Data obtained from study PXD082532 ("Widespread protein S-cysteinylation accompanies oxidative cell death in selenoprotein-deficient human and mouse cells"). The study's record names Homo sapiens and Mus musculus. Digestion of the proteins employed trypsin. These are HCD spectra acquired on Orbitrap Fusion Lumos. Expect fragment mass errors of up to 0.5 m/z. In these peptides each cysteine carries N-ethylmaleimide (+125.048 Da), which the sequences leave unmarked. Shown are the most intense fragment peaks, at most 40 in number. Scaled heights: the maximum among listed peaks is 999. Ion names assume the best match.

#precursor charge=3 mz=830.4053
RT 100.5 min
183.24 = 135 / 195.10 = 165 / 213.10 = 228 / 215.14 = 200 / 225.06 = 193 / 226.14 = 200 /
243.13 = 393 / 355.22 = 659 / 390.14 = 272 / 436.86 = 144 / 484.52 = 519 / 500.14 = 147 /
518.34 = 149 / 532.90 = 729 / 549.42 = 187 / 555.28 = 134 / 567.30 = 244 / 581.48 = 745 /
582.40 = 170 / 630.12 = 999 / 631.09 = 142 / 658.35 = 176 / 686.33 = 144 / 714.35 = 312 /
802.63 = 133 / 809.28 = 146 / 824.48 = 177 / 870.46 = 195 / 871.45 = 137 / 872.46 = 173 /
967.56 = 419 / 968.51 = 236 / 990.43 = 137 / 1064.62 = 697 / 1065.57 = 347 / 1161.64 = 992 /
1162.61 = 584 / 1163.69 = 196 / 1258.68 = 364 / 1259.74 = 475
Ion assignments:
ion	m/z
y5	658.35
y7 +PD	870.46
y8 +P	967.56
y8(2+)	484.52
y9 +P	1064.62
y9(2+)	532.90
y10 +P	1161.64
y10(2+)	581.48
y11 +P	1258.68
y11(2+)	630.12
y14(2+) +PDF	809.28
b2 +[Acetyl]-EA	243.13
b3 +F	390.14
b4 +Q	518.34
b7 +PQE	872.46
b7(2+)	436.86
b2-H2O	225.06
b4-H2O	500.14
a2	215.14
precursor-H2O(3+)	824.48
y7 13C	871.45
y8 13C	968.51
y9 13C	1065.57
y10 13C	1162.61
Candidates:
#1 [Acetyl]-EAFQPQEPDFPPPPPDLEQLR: 80%
#2 none of these: 20%